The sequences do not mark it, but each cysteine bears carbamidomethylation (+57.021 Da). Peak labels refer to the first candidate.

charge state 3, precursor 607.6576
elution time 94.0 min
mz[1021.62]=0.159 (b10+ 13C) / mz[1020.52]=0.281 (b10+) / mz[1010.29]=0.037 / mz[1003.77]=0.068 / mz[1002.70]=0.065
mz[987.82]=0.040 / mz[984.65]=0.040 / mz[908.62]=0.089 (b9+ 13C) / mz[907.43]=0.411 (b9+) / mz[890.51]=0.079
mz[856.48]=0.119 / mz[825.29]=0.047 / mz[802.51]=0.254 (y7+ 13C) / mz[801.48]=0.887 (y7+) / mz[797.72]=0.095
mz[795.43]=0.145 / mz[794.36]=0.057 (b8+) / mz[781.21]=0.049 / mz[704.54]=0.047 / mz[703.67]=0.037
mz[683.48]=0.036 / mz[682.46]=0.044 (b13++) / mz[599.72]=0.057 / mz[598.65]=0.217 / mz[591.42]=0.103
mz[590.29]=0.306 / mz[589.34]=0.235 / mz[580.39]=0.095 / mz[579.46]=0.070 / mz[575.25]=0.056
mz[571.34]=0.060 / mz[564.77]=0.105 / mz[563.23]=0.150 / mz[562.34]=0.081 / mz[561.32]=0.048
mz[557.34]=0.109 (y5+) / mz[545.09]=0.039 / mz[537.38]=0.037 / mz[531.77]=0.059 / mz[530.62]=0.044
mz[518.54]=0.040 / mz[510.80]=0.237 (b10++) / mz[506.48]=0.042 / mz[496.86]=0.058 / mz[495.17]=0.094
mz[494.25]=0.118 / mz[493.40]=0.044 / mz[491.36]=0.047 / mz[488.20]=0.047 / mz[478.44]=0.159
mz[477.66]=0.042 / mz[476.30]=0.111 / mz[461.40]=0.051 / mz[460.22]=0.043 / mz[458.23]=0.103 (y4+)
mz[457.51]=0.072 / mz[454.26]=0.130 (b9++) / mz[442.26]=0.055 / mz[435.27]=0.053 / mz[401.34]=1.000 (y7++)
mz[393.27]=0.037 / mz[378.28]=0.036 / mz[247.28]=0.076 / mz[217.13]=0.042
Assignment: TASSGLNYLIPFVDAPR (firm, 98%)
Modified residues: none | Calculated mass: 1819.9468 Da | Share of listed intensity explained: 49% | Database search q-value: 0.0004 | Protein: Protein QmcA (MXAN_3984, Q1D5A9) | Protein positions: 42-58 | Observed mass: 1819.951 Da | Residues whose order the peaks leave open: T1-Y8, P11-F12, D14-R17

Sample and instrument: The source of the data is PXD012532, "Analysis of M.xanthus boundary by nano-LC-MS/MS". The sample was prepared from Myxococcus xanthus DK 1622. Proteins were proteolysed with trypsin. Instrument used: LTQ Orbitrap Velos. Fragmentation used: CID. Fragment tolerance: 0.5 m/z.